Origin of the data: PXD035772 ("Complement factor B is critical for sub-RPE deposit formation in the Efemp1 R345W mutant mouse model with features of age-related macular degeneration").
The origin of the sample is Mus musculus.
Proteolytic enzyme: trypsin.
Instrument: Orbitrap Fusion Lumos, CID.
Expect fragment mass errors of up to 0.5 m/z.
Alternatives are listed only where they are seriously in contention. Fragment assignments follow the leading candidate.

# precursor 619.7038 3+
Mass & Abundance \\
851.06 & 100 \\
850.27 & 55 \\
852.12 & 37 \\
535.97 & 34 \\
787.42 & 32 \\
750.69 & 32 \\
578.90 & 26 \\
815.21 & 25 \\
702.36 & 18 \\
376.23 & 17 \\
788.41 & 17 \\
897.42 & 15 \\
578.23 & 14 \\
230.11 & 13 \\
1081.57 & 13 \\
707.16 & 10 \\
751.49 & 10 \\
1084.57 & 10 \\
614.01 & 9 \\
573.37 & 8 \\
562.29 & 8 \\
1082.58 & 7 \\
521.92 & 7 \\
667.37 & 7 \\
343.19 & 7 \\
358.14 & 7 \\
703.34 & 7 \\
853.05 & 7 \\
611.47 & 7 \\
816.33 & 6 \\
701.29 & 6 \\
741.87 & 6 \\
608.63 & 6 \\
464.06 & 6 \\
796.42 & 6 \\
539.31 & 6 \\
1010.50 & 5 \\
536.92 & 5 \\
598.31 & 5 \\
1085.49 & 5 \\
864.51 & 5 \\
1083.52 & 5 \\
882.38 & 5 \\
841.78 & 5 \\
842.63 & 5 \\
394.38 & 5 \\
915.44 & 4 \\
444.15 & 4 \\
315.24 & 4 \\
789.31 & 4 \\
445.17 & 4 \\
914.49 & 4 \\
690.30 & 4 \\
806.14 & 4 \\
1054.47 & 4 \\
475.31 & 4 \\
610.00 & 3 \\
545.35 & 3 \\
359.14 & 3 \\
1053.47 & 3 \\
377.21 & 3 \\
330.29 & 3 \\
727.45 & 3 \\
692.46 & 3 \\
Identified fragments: 376.23 y1, 475.31 y2, 562.29 y3, 690.30 y5, 787.42 y6, 521.92 y8^2, 578.23 y9^2, 707.16 y12^2, 750.69 y13^2, 358.14 b1, 573.37 b4, 702.36 b5, 914.49 b7, 535.97 b8^2, 897.42 b7-NH3, 614.01 p-H2O^3, 377.21 y1 isotope, 703.34 b5 isotope, 788.41 y6 isotope
Suggested sequence: (tmt)-QSGAELVRPGASVK(tmt) - almost certain, 99%
Mods: a TMT 6/10/11-plex tag on the N-terminus and a TMT 6/10/11-plex tag on K14
Precursor mass error: +0.6 ppm
Matched intensity: 35%
Bond coverage: 11 of 13